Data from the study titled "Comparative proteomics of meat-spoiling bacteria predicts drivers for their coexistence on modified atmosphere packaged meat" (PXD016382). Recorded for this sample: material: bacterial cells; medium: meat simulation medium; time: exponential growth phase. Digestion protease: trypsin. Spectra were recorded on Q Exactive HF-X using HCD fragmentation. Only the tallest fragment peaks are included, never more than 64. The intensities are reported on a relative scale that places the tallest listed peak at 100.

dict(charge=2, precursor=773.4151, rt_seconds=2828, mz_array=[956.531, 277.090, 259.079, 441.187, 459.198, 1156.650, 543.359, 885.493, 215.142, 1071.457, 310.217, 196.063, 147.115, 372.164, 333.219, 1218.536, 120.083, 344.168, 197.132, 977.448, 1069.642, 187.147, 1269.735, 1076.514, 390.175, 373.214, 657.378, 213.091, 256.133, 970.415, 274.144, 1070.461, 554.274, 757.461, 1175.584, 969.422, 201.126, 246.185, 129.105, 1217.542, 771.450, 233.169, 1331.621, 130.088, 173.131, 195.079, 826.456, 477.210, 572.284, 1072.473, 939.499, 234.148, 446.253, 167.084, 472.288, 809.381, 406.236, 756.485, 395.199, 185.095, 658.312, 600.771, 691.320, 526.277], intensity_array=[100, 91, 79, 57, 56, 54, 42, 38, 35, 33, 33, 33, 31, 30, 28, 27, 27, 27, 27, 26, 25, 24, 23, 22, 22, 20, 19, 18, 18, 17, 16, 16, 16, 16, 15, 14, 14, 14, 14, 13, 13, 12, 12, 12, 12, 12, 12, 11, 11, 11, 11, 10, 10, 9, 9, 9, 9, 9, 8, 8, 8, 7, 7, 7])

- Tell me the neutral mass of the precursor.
  A neutral mass of 1544.816 Da follows from (m/z − 1.00728) × 2.

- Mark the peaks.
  {"y1 +K": 147.115, "y2 +V": 246.185, "y3 +S": 333.219, "y5 +PL": 543.359, "y7 +NN": 771.450, "y8 +N": 885.493, "y9 +A": 956.531, "y11 +SI": 1156.650, "y12 +I": 1269.735, "b2 +EM[+15.9949]": 277.090, "b3 +I": 390.175, "b4 +S": 477.210, "y1-18": 129.105, "y1-17": 130.088, "y9-17": 939.499, "b2-64": 213.091, "b2-18": 259.079, "b3-18": 372.164, "b4-18": 459.198, "b5-18": 572.284, "int IS-28": 173.131, "int IS": 201.126}

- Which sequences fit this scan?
  EM[+15.9949]ISIANNNPLSVK
Certainty: 0.99
Another precursor seems to contribute: SSVVVVGTQWGDEGK/2 at m/z 774.40, with b3 274.144, b4 373.214, y6 691.320, y9 977.448, y10 1076.514, y11 1175.584